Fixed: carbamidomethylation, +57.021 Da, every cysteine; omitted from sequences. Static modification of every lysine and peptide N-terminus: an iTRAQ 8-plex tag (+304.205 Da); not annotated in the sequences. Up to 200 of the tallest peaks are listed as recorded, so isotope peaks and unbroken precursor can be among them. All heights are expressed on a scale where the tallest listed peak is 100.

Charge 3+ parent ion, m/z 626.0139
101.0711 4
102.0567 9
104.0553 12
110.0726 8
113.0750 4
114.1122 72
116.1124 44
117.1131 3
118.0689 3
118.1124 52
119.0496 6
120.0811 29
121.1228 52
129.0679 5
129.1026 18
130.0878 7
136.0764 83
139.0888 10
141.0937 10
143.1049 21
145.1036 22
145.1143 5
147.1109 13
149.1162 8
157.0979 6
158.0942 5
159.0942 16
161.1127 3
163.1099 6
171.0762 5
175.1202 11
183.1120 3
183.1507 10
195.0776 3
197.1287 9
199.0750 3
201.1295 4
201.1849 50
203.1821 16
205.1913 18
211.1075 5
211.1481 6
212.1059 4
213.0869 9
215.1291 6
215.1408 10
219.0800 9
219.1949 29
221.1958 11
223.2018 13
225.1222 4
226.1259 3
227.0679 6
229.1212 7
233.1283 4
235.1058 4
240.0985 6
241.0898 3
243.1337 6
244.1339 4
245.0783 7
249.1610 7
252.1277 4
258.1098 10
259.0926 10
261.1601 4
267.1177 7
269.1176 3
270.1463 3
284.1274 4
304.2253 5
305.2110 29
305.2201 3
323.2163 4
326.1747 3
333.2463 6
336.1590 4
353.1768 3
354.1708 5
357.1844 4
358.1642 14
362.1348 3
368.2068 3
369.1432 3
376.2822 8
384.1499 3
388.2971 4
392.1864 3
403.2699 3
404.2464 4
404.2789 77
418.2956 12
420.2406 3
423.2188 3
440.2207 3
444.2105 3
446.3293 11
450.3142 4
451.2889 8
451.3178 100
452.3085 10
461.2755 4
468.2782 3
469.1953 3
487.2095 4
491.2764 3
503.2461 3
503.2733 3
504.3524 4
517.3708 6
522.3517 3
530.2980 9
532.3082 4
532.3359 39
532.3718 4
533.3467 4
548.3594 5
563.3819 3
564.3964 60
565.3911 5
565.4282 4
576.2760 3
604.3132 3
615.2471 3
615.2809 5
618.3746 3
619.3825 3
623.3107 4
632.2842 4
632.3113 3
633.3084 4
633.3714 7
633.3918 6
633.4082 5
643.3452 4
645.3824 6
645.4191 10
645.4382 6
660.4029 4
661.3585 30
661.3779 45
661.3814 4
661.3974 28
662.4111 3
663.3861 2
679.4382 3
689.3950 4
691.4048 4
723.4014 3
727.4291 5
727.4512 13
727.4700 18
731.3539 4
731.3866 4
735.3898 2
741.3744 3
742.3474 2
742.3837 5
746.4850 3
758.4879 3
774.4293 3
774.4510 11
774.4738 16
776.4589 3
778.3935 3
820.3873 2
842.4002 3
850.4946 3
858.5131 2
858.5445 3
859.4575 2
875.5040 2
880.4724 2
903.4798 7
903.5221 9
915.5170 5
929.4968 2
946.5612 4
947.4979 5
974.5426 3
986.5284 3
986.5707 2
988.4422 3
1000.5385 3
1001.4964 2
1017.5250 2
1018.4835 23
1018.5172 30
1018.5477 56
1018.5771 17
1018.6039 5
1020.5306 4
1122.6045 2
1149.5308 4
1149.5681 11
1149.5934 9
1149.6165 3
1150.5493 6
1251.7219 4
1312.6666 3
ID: VQELEDMYLK
Match confidence: confident
Modifications: only the fixed ones
Theoretical neutral mass: 1875.0273 Da
Precursor error: -4.0 ppm
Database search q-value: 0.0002
Source protein: PH domain-containing protein (SWAP70, A0ABI7Y772)
Fragment matches: 451.3178 y1 | 136.0764 imm Y | 404.2789 b1 | 114.1122 reporter ion | 564.3964 y2 | 1018.5477 b6 | 118.1124 reporter ion | 121.1228 reporter ion | 116.1124 reporter ion | 532.3359 b2 | 305.2110 tag ion | 727.4700 y3 | 774.4738 b4 | 104.0553 imm M | 1149.5681 b7 | 903.5221 b5 | 376.2822 a1 | 633.3918 a3 | 661.3814 b3 | 504.3524 a2 | 101.0711 imm Q | 1000.5385 b6-H2O | 117.1131 reporter ion | 858.5131 y4 | 1001.4964 b6-NH3

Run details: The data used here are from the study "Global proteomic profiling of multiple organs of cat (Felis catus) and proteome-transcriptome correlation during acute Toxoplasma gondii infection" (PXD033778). Organism: Felis catus. Sample conditions: time: 7 days post-infection. The digestion used trypsin. Instrument | TripleTOF 5600.